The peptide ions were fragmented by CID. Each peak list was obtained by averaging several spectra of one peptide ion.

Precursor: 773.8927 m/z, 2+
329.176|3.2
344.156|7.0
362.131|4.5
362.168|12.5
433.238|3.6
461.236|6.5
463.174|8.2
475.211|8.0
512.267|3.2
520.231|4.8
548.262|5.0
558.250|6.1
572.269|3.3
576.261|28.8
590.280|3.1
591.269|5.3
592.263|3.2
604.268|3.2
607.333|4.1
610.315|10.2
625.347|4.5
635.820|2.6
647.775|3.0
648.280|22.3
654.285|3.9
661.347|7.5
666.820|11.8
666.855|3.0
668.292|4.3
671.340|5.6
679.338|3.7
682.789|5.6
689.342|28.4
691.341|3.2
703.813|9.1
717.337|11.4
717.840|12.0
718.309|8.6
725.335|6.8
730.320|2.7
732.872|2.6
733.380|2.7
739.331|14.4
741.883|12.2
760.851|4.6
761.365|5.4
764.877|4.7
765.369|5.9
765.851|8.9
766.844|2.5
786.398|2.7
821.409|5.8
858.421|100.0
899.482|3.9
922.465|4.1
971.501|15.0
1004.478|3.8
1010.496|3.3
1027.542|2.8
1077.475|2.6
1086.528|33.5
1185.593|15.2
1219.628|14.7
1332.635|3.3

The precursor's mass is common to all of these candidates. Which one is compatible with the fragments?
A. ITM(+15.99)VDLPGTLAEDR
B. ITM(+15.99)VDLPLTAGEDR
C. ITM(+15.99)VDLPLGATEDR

C

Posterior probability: 99%
Peak annotations:
344.16  b3-H2O+
362.13  internal M(+15.99)VD
362.17  b3+
433.24  a4+
461.24  b4+
463.17  internal TM(+15.99)VD
475.21  internal M(+15.99)VDL
512.27  b5-CH4SO+
520.23  y4+
548.26  a5+
558.25  b5-H2O+
576.26  b5+
591.27  y5+
592.26  y5+ 13C
625.35  b6-CH4SO+
648.28  y6+
661.35  a6+
666.82  y12++
671.34  b6-H2O+
689.34  b6+
717.34  y13++
717.84  y13++ 13C
741.88  p-CH4SO++
761.37  y7+
764.88  p-H2O++
765.37  p-NH3++
786.40  b7+
858.42  y8+
899.48  b8+
971.50  y9+
1027.54  b10+
1086.53  y10+
1185.59  y11+
1332.64  y12+